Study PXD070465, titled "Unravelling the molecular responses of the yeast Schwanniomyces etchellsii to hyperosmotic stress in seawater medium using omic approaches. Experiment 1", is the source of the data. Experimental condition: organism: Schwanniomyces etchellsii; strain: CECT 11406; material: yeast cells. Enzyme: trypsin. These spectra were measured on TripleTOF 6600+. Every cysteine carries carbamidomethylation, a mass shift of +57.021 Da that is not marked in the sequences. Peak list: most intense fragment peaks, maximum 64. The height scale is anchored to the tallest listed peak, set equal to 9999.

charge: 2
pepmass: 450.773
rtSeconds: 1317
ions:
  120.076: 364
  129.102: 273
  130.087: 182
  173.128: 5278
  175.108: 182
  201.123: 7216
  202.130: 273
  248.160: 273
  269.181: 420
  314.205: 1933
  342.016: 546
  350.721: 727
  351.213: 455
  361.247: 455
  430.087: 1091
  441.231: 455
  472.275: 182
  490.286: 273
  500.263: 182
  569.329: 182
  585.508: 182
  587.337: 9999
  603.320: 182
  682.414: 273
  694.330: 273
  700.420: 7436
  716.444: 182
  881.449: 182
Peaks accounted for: 248.160 is y2 +TK; 361.247 is y3 +L; 490.286 is y4 +E; 587.337 is y5 +P; 700.420 is y6 +L; 350.721 is y6(2+); 201.123 is b2 +SL; 314.205 is b3 +L; 129.102 is y1-H2O; 130.087 is y1-NH3; 472.275 is y4-H2O; 569.329 is y5-H2O; 682.414 is y6-H2O; 173.128 is a2; 441.231 is PELT internal
Putative peptide: SLLPELTK
Estimated confidence: 0.75
Alternative assignments: SLIPELTK (0.20)
Mass alone cannot separate the I and L versions.
Measured neutral mass: 899.531 Da